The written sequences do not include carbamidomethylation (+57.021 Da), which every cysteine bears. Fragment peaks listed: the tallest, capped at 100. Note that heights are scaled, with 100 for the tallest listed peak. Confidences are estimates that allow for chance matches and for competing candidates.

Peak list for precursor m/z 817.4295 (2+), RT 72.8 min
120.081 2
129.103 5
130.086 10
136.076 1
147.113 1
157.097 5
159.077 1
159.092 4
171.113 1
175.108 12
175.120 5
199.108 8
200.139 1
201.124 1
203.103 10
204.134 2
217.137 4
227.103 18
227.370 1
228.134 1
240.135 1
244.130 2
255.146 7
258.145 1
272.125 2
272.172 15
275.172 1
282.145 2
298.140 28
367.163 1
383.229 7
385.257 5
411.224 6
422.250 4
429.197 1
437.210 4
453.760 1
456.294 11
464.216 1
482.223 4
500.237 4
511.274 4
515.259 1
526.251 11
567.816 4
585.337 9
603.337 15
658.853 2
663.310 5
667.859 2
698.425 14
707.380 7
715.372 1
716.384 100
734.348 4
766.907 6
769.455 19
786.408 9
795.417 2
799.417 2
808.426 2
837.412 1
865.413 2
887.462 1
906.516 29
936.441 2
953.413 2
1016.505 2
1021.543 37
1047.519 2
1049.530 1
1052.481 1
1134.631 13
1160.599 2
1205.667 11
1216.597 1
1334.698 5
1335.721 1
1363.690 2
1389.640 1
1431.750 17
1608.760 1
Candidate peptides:
* TTPEAIDHAIEALPR [99%]
Chemical formula: C71H116N20O24; Monoisotopic mass: 1632.8471 Da; Precursor mass error: -1.6 ppm; Matched intensity: 82%; Backbone bonds with an ion: 14 of 14; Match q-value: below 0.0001; Species: Paracoccus denitrificans; Neutral mass: 1632.844 Da; Stretches of unproven order: none
Assigned peaks: 171.113 [int. TP-CO] | 175.108 [a2] | 175.120 [y1] | 199.108 [int. TP] | 203.103 [b2] | 227.103 [int. PE] | 255.146 [y2-NH3] | 272.172 [y2] | 282.145 [b3-H2O] | 298.140 [int. PEA] | 385.257 [y3] | 411.224 [int. PEAI] | 429.197 [b4] | 453.760 [y8²⁺] | 456.294 [y4] | 482.223 [b5-H2O] | 500.237 [b5] | 511.274 [y9²⁺] | 526.251 [int. PEAID] | 567.816 [y10²⁺] | 585.337 [y5] | 603.337 [y11²⁺] | 658.853 [y12-H2O²⁺] | 663.310 [int. PEAIDH] | 667.859 [y12²⁺] | 698.425 [y6] | 707.380 [y13-H2O²⁺] | 716.384 [y13²⁺] | 766.907 [y14²⁺] | 769.455 [y7] | 808.426 [precursor-H2O²⁺] | 837.412 [a8] | 865.413 [b8] | 906.516 [y8] | 936.441 [b9] | 1021.543 [y9] | 1049.530 [b10] | 1134.631 [y10] | 1205.667 [y11] | 1334.698 [y12] | 1431.750 [y13]

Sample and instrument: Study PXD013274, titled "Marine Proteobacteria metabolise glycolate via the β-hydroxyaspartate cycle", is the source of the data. Derived from Paracoccus denitrificans PD1222. Sample conditions: strain: PD1222; material: cells; time: mid-exponential phase; extract: SDS lysate, tryptic peptides (SP3). Protease for the digest: trypsin. Mass spectrometer: Q Exactive.